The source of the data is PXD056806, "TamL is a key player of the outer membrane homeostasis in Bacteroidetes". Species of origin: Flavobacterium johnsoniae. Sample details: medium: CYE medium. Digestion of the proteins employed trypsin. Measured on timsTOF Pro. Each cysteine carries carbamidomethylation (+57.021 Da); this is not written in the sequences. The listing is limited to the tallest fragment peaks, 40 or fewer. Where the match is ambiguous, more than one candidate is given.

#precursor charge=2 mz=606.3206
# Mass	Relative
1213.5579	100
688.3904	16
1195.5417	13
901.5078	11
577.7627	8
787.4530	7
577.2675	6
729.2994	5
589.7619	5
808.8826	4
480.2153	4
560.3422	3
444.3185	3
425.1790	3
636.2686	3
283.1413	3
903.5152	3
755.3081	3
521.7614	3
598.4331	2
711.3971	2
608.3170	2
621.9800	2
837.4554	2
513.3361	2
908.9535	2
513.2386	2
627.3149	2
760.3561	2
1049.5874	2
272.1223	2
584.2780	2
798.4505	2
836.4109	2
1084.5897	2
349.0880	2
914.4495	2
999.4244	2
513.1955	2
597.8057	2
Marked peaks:
y4: 444.3185
y6 +ED: 688.3904
y7 +V: 787.4530
y8 +N: 901.5078
b3 +YFN: 425.1790
b5-17: 636.2686
a2: 283.1413
precursor-17^2+: 597.8057
Interpretation: YFNVEDALIK
Chance of being right: 90%
Also possible: none
Modified residues: none
Elemental formula: C57H86N12O17
Cleavages seen: 4 of 9
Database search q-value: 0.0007
Protein match: UDP-N-acetylmuramoyl-tripeptide--D-alanyl-D-alanine ligase (murF, Q8KRM7)
Precursor neutral mass: 1210.627 Da
Order not shown by the fragments: Y1-F2, E5-D6, A7-K10